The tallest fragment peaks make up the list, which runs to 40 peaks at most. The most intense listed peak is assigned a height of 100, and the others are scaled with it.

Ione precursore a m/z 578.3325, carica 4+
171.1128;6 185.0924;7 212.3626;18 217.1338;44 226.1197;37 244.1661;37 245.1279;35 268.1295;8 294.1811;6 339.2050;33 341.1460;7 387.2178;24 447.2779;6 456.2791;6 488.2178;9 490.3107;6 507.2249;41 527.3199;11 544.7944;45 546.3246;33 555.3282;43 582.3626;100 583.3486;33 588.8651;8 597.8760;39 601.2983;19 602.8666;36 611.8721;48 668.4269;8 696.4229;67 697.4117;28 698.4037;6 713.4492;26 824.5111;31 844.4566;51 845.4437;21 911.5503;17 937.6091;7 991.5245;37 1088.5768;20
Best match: RVMPVLKSPTIPFFDPQIPK (prob. 99%)
PTMs: none
Backbone bonds with an ion: 10 of 19
Taxon: Homo sapiens
Observed mass: 2309.301 Da
Order not fixed by the main ion series: R1-M3, P4-L6, P9-T10, F14-D15, P16-I18, P19-K20
Explained peaks: 244.1661 y2, 582.3626 y5, 844.4566 y7, 991.5245 y8, 1088.5768 y9, 544.7944 y9++, 387.2178 b3, 696.4229 b6, 824.5111 b7, 911.5503 b8, 456.2791 b8++, 555.3282 b10++, 611.8721 b11++, 447.2779 b8-H2O++, 546.3246 b10-H2O++, 602.8666 b11-H2O++, 668.4269 a6, 185.0924 internal-SP, 217.1338 internal-PF-CO, 226.1197 internal-PQ, 245.1279 internal-PF, 339.2050 internal-PQI, 341.1460 internal-DPQ, 488.2178 internal-FDPQ, 507.2249 internal-PFFD

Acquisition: Taxonomy: Homo sapiens. The study asks whether peptides from dietary cow's milk proteins pass into human breast milk. Breast milk from mothers drinking a cup of bovine milk daily was compared, in blinded assays, with milk from mothers on a strict dairy-free diet, using LC-MS/MS peptide identification alongside Western blot and ELISA. The sample: material: breast milk. The spectra were recorded with HCD fragmentation.